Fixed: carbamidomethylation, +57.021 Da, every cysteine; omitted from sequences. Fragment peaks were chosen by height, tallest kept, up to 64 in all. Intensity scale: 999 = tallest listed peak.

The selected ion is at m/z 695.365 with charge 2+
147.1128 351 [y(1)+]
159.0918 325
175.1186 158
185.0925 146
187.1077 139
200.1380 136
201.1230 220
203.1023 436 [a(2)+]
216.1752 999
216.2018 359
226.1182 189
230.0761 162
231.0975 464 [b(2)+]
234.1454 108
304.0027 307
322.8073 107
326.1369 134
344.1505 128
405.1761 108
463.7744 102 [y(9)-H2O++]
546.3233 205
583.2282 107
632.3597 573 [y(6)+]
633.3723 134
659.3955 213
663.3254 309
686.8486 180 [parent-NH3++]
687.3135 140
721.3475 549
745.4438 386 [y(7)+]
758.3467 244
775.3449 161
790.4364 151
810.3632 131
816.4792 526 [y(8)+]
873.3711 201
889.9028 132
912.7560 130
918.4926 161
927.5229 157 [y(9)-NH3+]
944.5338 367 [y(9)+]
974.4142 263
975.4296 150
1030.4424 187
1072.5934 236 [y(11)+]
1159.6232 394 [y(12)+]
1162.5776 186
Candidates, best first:
* TESGAQALGSELVK (0.99)
Molecular formula: C58H100N16O23
Calculated mass: 1388.7147 Da
Share of listed intensity explained: 36%
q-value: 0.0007
From protein: Dedicator of cytokinesis 9 (DOCK9, A0AAA9RS28)
Residues: 838-851
Taxon: Bos taurus
Residues whose order the peaks leave open: T1-E2, G4-A5, G9-V13

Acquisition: Sample species: Bos taurus. Tissue homogenised with beads, protein extracted and digested with the PreOmics iST kit; peptides in 3% acetonitrile/0.1% formic acid analysed by label-free nanoLC-MS/MS on an M-Class UPLC coupled to a Q Exactive HF-X; MaxQuant/Andromeda search. Conditions of this sample: material: hypothalamic arcuate nucleus. The enzyme used for digestion was trypsin. Fragment ions were generated by HCD.